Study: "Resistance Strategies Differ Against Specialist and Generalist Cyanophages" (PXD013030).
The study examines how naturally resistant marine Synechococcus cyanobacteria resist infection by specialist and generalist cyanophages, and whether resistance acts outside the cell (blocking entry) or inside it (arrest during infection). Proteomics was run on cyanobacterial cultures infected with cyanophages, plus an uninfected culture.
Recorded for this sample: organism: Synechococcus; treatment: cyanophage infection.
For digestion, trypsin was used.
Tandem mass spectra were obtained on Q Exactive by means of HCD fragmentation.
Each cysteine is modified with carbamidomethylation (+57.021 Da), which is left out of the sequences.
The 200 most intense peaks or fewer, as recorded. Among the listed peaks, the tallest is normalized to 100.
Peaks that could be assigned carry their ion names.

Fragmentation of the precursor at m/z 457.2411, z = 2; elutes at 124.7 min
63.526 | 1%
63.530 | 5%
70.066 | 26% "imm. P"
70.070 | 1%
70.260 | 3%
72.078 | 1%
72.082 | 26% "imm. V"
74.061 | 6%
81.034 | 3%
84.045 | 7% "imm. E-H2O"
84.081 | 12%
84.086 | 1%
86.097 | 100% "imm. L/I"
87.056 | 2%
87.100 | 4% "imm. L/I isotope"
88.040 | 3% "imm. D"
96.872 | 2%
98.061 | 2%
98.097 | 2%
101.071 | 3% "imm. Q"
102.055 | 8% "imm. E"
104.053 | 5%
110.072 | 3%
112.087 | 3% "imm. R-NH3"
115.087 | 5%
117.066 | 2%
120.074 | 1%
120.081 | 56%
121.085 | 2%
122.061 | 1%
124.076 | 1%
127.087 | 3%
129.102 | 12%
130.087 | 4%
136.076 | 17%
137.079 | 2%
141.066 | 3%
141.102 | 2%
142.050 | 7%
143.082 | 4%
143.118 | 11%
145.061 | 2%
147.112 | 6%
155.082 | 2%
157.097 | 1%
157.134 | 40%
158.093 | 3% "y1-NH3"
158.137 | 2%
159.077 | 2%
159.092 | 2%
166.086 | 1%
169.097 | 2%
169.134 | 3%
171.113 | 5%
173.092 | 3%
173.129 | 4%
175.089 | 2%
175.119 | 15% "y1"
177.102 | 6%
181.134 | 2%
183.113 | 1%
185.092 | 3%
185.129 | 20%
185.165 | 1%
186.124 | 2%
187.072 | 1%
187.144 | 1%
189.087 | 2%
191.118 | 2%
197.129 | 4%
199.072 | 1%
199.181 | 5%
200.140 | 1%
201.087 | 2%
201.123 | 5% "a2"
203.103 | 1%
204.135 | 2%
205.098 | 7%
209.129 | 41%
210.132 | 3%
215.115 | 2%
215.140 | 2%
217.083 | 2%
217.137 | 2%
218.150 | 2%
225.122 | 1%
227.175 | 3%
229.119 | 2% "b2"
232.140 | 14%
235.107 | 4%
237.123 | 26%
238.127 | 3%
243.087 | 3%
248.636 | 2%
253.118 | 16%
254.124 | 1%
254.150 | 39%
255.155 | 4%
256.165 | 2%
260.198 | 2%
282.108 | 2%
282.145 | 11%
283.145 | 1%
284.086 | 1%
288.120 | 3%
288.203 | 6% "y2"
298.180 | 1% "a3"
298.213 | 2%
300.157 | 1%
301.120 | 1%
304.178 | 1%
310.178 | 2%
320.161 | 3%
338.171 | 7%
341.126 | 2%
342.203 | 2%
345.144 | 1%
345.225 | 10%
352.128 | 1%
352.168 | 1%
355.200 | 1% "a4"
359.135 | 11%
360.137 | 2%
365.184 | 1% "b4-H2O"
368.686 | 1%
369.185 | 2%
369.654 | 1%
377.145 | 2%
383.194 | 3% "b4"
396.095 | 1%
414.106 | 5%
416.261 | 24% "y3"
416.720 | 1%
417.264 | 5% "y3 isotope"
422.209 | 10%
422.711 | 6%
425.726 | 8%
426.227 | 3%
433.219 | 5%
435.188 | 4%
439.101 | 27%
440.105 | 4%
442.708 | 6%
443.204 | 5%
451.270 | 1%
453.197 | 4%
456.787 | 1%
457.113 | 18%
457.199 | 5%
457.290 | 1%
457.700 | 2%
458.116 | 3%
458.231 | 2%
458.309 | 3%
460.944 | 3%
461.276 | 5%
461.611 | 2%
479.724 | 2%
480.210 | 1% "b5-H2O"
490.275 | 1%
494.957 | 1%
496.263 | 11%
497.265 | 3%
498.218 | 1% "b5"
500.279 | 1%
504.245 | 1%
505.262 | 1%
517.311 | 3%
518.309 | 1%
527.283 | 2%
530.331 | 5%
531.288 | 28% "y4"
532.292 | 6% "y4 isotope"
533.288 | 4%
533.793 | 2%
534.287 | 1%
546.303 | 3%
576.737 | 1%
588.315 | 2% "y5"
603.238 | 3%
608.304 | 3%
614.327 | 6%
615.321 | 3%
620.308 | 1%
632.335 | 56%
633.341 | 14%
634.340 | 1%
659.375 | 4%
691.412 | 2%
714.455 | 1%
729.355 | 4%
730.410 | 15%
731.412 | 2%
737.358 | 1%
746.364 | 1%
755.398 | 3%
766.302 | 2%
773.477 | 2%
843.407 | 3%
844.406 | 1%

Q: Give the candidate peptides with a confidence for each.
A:
  VEPGDQIR [98%]

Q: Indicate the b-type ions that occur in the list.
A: b2, b4 and b5.

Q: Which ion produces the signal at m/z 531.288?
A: m/z 531.288 is labelled y4, which refers to the last 4 residues (DQIR), charge 1+.

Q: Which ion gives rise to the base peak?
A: What appears at m/z 86.097 is imm. L/I, namely the immonium ion of leucine or isoleucine.